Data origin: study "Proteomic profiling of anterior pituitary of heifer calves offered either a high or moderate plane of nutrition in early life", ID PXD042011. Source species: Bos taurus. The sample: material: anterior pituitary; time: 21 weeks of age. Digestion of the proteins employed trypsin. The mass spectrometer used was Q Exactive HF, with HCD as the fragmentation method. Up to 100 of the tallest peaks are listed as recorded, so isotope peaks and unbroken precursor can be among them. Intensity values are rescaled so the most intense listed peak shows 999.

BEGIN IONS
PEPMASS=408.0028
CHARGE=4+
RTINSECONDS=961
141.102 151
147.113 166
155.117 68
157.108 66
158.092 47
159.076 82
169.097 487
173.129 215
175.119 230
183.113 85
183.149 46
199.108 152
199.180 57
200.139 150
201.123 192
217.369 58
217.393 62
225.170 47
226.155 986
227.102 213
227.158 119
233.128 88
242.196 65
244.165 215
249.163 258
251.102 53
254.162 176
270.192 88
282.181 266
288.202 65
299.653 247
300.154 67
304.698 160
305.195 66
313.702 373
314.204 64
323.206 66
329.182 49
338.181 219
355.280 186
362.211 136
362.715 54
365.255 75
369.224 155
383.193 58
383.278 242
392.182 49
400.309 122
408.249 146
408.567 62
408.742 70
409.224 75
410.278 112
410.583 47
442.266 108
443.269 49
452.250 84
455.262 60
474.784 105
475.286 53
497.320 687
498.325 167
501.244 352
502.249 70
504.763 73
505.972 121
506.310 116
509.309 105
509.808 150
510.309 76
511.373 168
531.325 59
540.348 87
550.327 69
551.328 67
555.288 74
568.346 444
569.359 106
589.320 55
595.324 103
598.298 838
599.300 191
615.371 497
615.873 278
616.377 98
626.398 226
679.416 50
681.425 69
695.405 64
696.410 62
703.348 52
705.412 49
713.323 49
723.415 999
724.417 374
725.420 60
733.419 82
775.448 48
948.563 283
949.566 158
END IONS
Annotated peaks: 147.113: y1 +K, 244.165: y2 +P, 497.320: y4 +PR, 723.415: y6 +PE, 362.211: y6^2, 948.563: y8 +PK, 474.784: y8^2, 531.325: y9^2 +L, 679.416: y12^2 +KPA, 505.972: y14^3 +SA, 201.123: b2 +LS, 568.346: b6, 681.425: b7 +L, 615.371: b12^2, 410.583: b12^3, 226.155: y2-H2O, 705.412: y6-H2O, 183.113: b2-H2O, 173.129: a2, 540.348: a6, 282.181: int PAL, 323.206: int PKP, 410.278: int KPAL, 452.250: int PKPE, 227.158: y2-H2O M+1, 362.715: y6^2 M+1, 475.286: y8^2 M+1, 498.325: y4 M+1, 506.310: y14^3 M+1, 615.873: b12^2 M+1, 616.377: b12^2 M+2, 724.417: y6 M+1, 725.420: y6 M+2, 949.566: y8 M+1
Call: LSAKPALPKPEPRPK
How sure: high, 99%
Formula: C75H129N21O19
Theoretical neutral mass: 1627.9774 Da
Error: +2.9 ppm
Intensity explained: 47%
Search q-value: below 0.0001
Observed mass: 1627.982 Da
Stretches of unproven order: K4-A6, P8-K9, P10-E11